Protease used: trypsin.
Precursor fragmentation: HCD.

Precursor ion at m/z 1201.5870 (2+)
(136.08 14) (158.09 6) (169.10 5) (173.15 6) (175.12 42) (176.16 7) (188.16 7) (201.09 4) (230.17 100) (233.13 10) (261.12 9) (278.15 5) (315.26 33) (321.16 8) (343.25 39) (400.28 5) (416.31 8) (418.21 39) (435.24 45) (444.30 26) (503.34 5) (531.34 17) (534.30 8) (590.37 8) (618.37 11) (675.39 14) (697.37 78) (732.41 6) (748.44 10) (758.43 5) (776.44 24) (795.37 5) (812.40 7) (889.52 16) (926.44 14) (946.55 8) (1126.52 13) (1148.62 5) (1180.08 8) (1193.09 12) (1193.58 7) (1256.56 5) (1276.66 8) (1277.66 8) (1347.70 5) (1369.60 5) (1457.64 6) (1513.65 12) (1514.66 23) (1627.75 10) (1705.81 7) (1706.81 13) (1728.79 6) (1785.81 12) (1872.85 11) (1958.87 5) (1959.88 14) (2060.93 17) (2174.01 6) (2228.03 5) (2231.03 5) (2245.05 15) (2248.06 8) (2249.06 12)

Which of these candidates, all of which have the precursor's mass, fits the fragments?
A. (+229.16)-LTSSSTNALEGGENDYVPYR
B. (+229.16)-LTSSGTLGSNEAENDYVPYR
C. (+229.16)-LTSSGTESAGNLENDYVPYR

Selected: B, (+229.16)-LTSSGTLGSNEAENDYVPYR. Counting the matched b and y ions gives 14 for A, 21 for B and 16 for C.

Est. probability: 99%
Fragment annotation: 230.17 (cleaved tag), 697.37 (y5), 435.24 (y3), 175.12 (y1), 418.21 (y3-NH3), 343.25 (b1), 315.26 (a1), 444.30 (b2), 776.44 (b6), 531.34 (b3), 889.52 (b7), 136.08 (Imm-Y), 675.39 (b5), 926.44 (y7), 1126.52 (y9), 1706.81 (b15 M+1), 1513.65 (y13), 618.37 (b4), 233.13 (int(PY-CO)), 748.44 (a6), 261.12 (int(PY)), 1277.66 (b11 M+1), 416.31 (a2), 590.37 (a4), 1276.66 (b11), 946.55 (b8), 321.16 (y2-NH3), 534.30 (y4), 1705.81 (b15), 812.40 (y6), 158.09 (y1-NH3), 503.34 (a3), 1958.87 (y18), 1347.70 (b12), 758.43 (b6-H2O), 1369.60 (y11), 795.37 (y6-NH3), 201.09 (int(EA))